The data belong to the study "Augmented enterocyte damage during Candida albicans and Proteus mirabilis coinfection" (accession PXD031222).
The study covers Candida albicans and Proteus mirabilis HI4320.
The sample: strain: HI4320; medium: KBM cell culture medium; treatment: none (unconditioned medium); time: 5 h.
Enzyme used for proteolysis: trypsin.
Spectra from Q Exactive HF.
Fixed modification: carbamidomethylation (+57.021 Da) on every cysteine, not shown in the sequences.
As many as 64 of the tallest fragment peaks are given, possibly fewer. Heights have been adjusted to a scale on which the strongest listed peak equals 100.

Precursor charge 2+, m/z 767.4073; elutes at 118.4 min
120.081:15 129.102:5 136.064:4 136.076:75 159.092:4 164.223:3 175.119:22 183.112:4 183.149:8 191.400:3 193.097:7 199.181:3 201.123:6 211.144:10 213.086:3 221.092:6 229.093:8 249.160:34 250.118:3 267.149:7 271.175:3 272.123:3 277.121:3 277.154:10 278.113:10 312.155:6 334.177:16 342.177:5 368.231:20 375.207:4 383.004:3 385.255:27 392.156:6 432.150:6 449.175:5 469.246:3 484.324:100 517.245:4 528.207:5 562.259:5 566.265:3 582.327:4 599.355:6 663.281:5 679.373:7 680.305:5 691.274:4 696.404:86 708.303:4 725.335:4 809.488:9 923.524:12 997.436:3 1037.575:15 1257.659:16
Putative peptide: IYGYNNIPDVPLR, probability 0.99
Modifications: none | Molecular formula: C71H108N18O20 | Precursor mass error: +0.9 ppm | Bonds covered: 10 of 12 | Source protein: Phenylalanine--tRNA ligase beta subunit (pheT, B4ETL1) | Protein positions: 468-480 | Order not fixed by the main ion series: I1-Y2, P11-L12
Assigned peaks: y1 175.12, y3 385.26, y4 484.32, y5 599.36, y6 696.40, y7 809.49, y8 923.52, y9 1037.58, y11 1257.66, b2 277.15, b3 334.18, y2-17 271.18, y3-17 368.23, y5-17 582.33, y6-17 679.37, b6-17 708.30, a2 249.16, internal IP-28 183.15, internal YG-28 193.10, internal IP 211.14, internal PD 213.09, internal YG 221.09, internal NN 229.09, internal YN-28 250.12, internal YN 278.11, internal PDV 312.16, internal NNI 342.18, internal YNN 392.16, internal GYNN 449.18, imm(Y) 136.08